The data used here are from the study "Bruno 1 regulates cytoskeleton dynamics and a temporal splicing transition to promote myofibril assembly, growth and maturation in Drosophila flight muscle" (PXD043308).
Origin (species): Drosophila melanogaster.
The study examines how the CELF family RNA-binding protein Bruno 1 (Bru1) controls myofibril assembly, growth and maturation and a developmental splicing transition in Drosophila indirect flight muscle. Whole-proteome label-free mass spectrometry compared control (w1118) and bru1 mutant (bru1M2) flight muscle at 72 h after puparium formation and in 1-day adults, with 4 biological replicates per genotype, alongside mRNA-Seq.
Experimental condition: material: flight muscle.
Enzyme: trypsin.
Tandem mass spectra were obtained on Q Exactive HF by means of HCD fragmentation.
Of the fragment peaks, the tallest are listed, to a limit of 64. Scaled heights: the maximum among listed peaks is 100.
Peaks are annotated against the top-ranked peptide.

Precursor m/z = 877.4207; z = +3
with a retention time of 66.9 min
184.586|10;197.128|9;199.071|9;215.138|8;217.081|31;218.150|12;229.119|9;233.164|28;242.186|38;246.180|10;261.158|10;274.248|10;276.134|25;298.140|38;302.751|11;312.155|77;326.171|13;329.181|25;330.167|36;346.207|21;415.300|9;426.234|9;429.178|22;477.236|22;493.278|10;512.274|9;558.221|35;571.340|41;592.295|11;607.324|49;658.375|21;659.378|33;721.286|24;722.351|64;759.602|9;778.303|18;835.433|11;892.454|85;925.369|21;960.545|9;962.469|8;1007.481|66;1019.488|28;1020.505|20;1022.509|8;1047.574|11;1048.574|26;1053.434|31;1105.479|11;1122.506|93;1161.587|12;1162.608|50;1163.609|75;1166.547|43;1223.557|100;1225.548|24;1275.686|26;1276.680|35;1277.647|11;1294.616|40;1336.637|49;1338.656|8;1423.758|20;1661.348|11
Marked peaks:
- 1223.557: y11
- 1122.506: y10
- 892.454: y8
- 312.155: int(LTD-18)
- 1007.481: y9
- 722.351: y6
- 607.324: y5
- 1336.637: y12
- 1166.547: b10
- 1294.616: b11
- 242.186: b2
- 298.140: int(PAE)
- 330.167: int(LTD)
- 558.221: int(PAEME)
- 217.081: int(TD)
- 1019.488: b9
- 276.134: int(FQ)
- 329.181: y3-17
- 721.286: int(PAEMEY)
- 429.178: int(PAEM)
- 346.207: y3
- 218.150: y2
- 835.433: y7
- 1105.479: y10-17
- 493.278: y4
- 261.158: b5-18^2
- 229.119: int(LD)
- 199.071: int(TD-18)
- 426.234: int(KPAE)
- 197.128: b4-17^2
- 215.138: int(LT)
- 962.469: b8
Peptide: LKPAEMEYGFQLTDDGLDNFQAK (99%)
Calculated mass: 2629.2370 Da
Matched intensity: 63%
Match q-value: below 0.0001
Precursor neutral mass: 2629.240 Da
Order not shown by the fragments: L1-K2, P3-Y8, A22-K23